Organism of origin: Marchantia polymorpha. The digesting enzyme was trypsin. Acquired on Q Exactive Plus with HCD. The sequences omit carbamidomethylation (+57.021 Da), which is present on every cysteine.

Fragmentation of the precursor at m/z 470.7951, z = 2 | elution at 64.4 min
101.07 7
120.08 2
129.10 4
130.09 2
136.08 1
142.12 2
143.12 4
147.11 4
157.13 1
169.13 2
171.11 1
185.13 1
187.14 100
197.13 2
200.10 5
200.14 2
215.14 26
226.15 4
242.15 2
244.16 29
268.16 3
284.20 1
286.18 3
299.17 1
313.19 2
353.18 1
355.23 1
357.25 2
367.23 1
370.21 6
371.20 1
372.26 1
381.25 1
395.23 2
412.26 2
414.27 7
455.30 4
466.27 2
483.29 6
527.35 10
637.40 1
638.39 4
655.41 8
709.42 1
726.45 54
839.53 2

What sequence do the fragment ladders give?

Precursor at m/z 470.7951 and 2+, hence neutral mass 939.576 Da.

In the y series, reading runs from the C-terminus and begins at water plus a proton (19.018):
y1 147.11: +128.09 = K
y2 244.16: +97.05 = P
y3 357.25: +113.09 = L/I
y4 414.27: +57.02 = G
y5 527.35: +113.08 = L/I
y6 655.41: +128.06 = Q
y7 726.45: +71.04 = A
y8 839.53: +113.08 = L/I
Step from the final y ion to the whole peptide (MH+): 101.05 = T

Here is the b series, read from the N-terminus and starting from a proton (1.007):
b2 215.14: +214.13 = a gap that may be L/I + T (this step gives no order)
b3 286.18: +71.04 = A

The matching peptide is TLAQLGLPK; 939.575 Da is its calculated mass. The steps do not tell L from I, so the letters chosen there are not shown by the ladders.

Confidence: 99%
Interpreted peaks:
ion	m/z
imm. Q	101.07
y1-H2O	129.10
y1-NH3	130.09
internal LG-CO	143.12
y1	147.11
internal LA-CO	157.13
internal LG	171.11
internal LA	185.13
a2	187.14
b2-H2O	197.13
internal AQ	200.10
b2	215.14
y2-H2O	226.15
internal QL	242.15
y2	244.16
b3-H2O	268.16
internal LGL	284.20
b3	286.18
internal QLG	299.17
internal LAQ	313.19
y3	357.25
internal AQLG	370.21
internal LGLP	381.25
internal QLGL	412.26
y4	414.27
y5	527.35
y6-NH3	638.39
y6	655.41
y7-NH3	709.42
y7	726.45
y8	839.53